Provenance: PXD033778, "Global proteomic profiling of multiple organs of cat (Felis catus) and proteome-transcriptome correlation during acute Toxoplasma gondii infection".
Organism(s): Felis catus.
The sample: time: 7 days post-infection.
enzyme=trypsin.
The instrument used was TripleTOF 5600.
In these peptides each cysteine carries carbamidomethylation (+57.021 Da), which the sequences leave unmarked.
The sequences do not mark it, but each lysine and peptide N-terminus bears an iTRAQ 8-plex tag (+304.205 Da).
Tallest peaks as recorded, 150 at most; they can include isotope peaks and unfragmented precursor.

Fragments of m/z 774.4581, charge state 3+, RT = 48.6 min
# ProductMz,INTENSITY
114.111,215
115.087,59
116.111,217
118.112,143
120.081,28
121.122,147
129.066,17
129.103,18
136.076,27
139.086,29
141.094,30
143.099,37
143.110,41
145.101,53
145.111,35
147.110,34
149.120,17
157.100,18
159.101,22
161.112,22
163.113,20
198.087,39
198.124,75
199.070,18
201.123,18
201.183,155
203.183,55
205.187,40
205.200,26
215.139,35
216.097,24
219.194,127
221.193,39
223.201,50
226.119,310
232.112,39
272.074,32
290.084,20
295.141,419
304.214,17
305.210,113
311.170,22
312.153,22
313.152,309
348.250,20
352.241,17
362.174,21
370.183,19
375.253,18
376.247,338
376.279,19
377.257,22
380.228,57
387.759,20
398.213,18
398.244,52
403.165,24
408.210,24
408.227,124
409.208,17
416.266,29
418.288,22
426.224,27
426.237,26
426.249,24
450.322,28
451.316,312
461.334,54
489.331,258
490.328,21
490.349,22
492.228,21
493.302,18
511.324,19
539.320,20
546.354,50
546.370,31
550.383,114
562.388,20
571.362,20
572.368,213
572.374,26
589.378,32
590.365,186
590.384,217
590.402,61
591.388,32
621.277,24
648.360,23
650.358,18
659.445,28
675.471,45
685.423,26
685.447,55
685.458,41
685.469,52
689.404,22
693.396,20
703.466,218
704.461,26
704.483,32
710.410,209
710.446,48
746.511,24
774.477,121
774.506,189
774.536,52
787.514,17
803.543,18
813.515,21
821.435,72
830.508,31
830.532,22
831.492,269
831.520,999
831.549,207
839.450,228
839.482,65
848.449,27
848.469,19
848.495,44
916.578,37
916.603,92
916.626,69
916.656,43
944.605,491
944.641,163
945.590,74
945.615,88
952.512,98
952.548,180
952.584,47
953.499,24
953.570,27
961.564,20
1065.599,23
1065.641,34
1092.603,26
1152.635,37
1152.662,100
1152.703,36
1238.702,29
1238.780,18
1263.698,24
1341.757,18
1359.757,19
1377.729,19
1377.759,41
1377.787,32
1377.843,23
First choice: AITIAGIPQSIIECVK (0.99)
Modifications: only the fixed ones; Mass error: -5.4 ppm; Explained intensity: 51%; Bond coverage: 13 of 15; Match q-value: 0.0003; Source protein: K Homology domain-containing protein (PCBP2, A0ABI8A4I4); Neutral mass: 2320.352 Da; Order not fixed by the main ion series: A5-G6, P8-Q9
Ion assignments: {"114.111": "reporter ion", "116.111": "reporter ion", "118.112": "reporter ion", "121.122": "reporter ion", "129.066": "internal AG", "198.087": "internal QS-H2O", "198.124": "internal PQ-CO", "201.123": "internal SI", "215.139": "internal IT", "216.097": "internal QS", "226.119": "internal PQ", "305.210": "intact tag", "348.250": "a1", "376.247": "b1", "403.165": "internal IEC", "451.316": "y1", "461.334": "a2", "489.331": "b2", "539.320": "internal PQSII", "550.383": "y2", "562.388": "a3", "572.374": "b3-H2O", "590.384": "b3", "591.388": "b3 isotope", "675.471": "a4", "685.458": "b4-H2O", "693.396": "y3-NH3", "703.466": "b4", "710.410": "y3", "813.515": "b6-H2O", "821.435": "y4-H2O", "831.520": "b6", "839.450": "y4", "916.603": "a7", "944.605": "b7", "945.615": "b7 isotope", "952.548": "y5", "1065.641": "y6", "1152.662": "y7", "1152.703": "b9-NH3", "1263.698": "y8-NH3", "1359.757": "y9-H2O", "1377.759": "y9"}